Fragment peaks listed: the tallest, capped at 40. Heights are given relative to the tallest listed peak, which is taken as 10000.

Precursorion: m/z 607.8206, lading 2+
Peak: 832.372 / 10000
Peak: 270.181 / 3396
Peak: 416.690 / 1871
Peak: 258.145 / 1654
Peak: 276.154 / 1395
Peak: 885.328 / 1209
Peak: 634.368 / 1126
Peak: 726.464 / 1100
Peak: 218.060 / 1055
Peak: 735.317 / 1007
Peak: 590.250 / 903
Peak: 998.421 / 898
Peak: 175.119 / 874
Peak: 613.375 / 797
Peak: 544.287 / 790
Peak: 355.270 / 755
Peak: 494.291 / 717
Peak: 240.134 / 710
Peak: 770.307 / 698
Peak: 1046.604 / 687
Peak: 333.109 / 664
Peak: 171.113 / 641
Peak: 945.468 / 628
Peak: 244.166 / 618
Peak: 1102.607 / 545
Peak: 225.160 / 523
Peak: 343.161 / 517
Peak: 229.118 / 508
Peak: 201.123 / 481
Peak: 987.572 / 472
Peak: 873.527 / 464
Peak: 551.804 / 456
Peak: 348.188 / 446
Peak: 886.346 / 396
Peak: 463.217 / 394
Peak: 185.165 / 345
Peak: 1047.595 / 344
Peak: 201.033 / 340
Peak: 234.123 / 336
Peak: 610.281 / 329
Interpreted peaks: y1 +R (175.119), y7 (735.317), y8 +P (832.372), y8^2+ (416.690), b2 +LG (171.113), b3 +V (270.181), int GC[Carbamidomethyl] (218.060)
Putative peptide: LGVIPGC[Carbamidomethyl]GGTQR
ID confidence: strong, 90%
Precursor error: +2.4 ppm
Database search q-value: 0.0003
Residues whose order the peaks leave open: L1-G2, G6-Q11
Probably mixed in: LDNFINRPVK (2+), giving b2 (229.118), b3 (343.161), y5 (613.375), y6 (726.464), y7 (873.527), y8 (987.572), y9 (1102.607)

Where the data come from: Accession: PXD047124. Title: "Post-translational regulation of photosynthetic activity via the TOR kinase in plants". The sample analysed here came from Nicotiana benthamiana. Sample conditions: material: leaf; treatment: biotin labelling; extract: streptavidin enrichment of biotinylated proteins. Proteolytic enzyme: trypsin. The measurements used Q Exactive as the mass spectrometer and HCD for fragmentation.